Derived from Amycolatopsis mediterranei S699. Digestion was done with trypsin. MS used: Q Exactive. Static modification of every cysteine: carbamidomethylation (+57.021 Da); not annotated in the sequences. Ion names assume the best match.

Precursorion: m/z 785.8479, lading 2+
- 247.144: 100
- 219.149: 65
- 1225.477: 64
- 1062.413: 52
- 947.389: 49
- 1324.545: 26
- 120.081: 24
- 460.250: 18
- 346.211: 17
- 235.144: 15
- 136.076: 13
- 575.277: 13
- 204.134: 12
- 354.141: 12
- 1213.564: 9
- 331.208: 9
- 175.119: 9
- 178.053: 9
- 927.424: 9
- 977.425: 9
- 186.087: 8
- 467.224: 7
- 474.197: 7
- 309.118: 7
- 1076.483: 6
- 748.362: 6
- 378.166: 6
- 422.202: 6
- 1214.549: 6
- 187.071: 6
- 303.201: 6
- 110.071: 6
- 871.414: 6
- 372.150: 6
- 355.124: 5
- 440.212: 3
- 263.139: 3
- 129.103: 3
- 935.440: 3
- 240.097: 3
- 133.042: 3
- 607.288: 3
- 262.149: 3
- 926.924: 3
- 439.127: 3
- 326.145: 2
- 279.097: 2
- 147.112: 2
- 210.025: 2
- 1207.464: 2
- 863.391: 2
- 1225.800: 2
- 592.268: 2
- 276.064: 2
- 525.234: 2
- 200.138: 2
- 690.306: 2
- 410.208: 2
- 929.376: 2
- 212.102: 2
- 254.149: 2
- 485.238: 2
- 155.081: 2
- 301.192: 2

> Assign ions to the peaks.
y1 +R = 175.119; y3 +GV = 331.208; y4 +E = 460.250; y5 +D = 575.277; y6 +D = 690.306; y8 +CP = 947.389; y8++ = 474.197; y9 +D = 1062.413; y10 +Y = 1225.477; y11 +V = 1324.545; b2 +VF = 247.144; b3 +V = 346.211; y8-H2O = 929.376; y10-H2O = 1207.464; a2 = 219.149; int(VY-CO) = 235.144; int(VY) = 263.139; int(DC) = 276.064; int(YD) = 279.097; int(VYD) = 378.166; int(FVY) = 410.208; int(YDC) = 439.127; int(FVYD) = 525.234; imm(F) = 120.081; imm(C(cam)) = 133.042; imm(Y) = 136.076

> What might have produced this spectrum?
VFVYDCPDDEGVR
Probability correct: 99%
Likely co-fragmented peptide: EGANIQDNSVIHVNDGVCEVGK (3+), giving y1 = 147.112; b2 = 187.071; y2 = 204.134; y3 = 303.201; b4 = 372.150; b5 = 485.238; y7 = 748.362; y8 = 863.391; y11 = 1213.564